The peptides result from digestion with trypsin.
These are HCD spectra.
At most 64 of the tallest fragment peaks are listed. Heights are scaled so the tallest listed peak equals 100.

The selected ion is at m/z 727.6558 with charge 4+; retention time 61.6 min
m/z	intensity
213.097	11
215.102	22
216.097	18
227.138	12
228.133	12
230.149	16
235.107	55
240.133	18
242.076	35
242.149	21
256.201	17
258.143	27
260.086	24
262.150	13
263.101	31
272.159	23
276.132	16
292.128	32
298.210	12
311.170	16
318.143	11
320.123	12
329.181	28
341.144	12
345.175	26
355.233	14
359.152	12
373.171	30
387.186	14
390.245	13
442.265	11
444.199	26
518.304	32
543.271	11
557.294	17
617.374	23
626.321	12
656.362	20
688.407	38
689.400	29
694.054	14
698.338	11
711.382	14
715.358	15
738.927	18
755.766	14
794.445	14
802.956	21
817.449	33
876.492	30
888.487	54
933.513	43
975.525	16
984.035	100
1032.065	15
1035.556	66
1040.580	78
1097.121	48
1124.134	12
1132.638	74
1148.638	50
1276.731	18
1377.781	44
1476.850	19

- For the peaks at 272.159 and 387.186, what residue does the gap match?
  The step is 115.027; aspartate (D) has residue mass 115.027 and matches it.

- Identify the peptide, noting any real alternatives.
  TAVDSGIALLTNFQVTKLFAEAVQKSR, 99%

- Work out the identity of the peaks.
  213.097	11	?
215.102	22	internal-VD
216.097	18	internal-TN
227.138	12	?
228.133	12	internal-QV
230.149	16	internal-TK
235.107	55	?
240.133	18	internal-SGI-H2O
242.076	35	internal-DSG-H2O
242.149	21	internal-GIA
256.201	17	?
258.143	27	internal-SGI
260.086	24	internal-DSG
262.150	13	y2
263.101	31	?
272.159	23	b3
276.132	16	internal-FQ
292.128	32	?
298.210	12	internal-IAL
311.170	16	internal-LTN-H2O
318.143	11	?
320.123	12	?
329.181	28	internal-LTN
341.144	12	?
345.175	26	?
355.233	14	internal-GIAL
359.152	12	internal-VDSG
373.171	30	internal-AVDS
387.186	14	b4
390.245	13	y3
442.265	11	internal-LLTN
444.199	26	?
518.304	32	y4
543.271	11	?
557.294	17	?
617.374	23	y5
626.321	12	?
656.362	20	y17+++
688.407	38	y6
689.400	29	y12++
694.054	14	y18+++
698.338	11	?
711.382	14	?
715.358	15	b8
738.927	18	y13++
755.766	14	?
794.445	14	y14-NH3++
802.956	21	y14++
817.449	33	y7
876.492	30	y15++
888.487	54	y8
933.513	43	y16++
975.525	16	y17-NH3++
984.035	100	y17++
1032.065	15	y18-NH3++
1035.556	66	y9
1040.580	78	y18++
1097.121	48	y19++
1124.134	12	y20-NH3++
1132.638	74	y20++
1148.638	50	y10
1276.731	18	y11
1377.781	44	y12
1476.850	19	y13

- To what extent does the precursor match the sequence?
  We calculate m/z 727.6539, so the error is +2.6 ppm.

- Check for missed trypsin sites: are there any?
  The peptide has 2, after K17 and K25.

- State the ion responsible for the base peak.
  The ion y17++ gives the peak at m/z 984.035; it corresponds to the last 17 residues (TNFQVTKLFAEAVQKSR), charge 2+.

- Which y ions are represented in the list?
  y2, y3, y4, y5, y6, y7, y8, y9, y10, y11, y12, y13, y14, y15, y16, y17, y18, y19 and y20.